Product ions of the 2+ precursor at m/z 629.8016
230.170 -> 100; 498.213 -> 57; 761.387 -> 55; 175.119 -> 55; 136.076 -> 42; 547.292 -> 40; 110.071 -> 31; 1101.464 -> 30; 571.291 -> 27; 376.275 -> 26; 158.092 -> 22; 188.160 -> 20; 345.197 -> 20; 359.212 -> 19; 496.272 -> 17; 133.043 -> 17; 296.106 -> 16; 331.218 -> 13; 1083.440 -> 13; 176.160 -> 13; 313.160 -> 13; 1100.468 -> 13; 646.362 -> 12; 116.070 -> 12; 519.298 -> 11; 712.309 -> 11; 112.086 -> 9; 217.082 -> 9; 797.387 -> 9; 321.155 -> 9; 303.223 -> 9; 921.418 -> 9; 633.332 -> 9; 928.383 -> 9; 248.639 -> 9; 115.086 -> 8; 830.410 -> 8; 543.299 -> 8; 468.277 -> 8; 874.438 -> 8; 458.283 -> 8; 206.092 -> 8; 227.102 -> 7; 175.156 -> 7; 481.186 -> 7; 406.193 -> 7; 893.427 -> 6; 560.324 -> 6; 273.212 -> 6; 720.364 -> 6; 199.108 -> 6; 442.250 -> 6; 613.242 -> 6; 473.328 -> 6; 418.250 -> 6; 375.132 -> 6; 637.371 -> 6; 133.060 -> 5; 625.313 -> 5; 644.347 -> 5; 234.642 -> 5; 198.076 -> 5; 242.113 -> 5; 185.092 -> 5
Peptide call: (tmt)-TSEVN(deam)C(cam)YR 0.99
Modifications: a TMT 6/10/11-plex tag on the N-terminus, deamidation on N5 and carbamidomethylation on C6
Theoretical neutral mass: 1257.5862 Da
Explained intensity: 53%
Bonds covered: 7 of 7
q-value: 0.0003
Species: Homo sapiens
Measured neutral mass: 1257.589 Da
Residues the ladder does not order: none
Peak annotations: {"tag ion": 230.170, "y3": 498.213, "b5": 761.387, "y1": 175.119, "imm(Y)": 136.076, "b3": 547.292, "y1-NH3": 158.092, "imm(C(cam))": 133.043, "b1": 331.218, "b4": 646.362, "a3": 519.298, "y5": 712.309, "imm(R-NH3)": 112.086, "y2-NH3": 321.155, "a1": 303.223, "b6": 921.418, "y7": 928.383, "y3-NH3": 481.186, "a6": 893.427, "y4": 613.242, "b2": 418.250, "int(VN(deam)C(cam))": 375.132}

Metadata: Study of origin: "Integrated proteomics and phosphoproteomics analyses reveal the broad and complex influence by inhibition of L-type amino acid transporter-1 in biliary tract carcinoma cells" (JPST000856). The sample derives from Homo sapiens. Sample details: strain: KKU-213; material: biliary tract cancer cells; extract: whole proteome. enzyme=trypsin. Note that the instrument was Q Exactive.